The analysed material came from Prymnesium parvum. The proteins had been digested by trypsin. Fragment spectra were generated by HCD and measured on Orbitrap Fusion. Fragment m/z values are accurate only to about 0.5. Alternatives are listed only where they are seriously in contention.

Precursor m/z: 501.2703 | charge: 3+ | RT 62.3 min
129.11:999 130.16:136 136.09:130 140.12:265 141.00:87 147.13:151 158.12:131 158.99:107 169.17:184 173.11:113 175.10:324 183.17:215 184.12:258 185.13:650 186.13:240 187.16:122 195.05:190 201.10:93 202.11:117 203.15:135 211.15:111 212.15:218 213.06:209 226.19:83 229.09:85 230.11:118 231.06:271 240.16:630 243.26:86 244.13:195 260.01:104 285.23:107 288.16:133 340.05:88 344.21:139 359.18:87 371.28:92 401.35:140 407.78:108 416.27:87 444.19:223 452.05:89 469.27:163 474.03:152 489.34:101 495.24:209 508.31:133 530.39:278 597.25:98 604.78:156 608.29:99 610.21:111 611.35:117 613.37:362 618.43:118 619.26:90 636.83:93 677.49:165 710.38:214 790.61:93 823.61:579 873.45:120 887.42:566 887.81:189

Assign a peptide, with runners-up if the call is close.
1) QTGAEKPLM[Oxidation]EILR: 0.99

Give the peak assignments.
175.10 (y1) | 202.11 (a2) | 212.15 (b2-H2O) | 230.11 (b2) | 288.16 (y2) | 401.35 (y3) | 469.27 (b5-H2O) | 508.31 (y8++) | 530.39 (y4) | 608.29 (y10++ or b11++) | 636.83 (y11++) | 677.49 (y5) | 790.61 (y6) | 887.42 (y7)

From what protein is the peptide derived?
Uncharacterized protein (AB1Y20_005533, A0AB34J6U4), residues 147 to 159.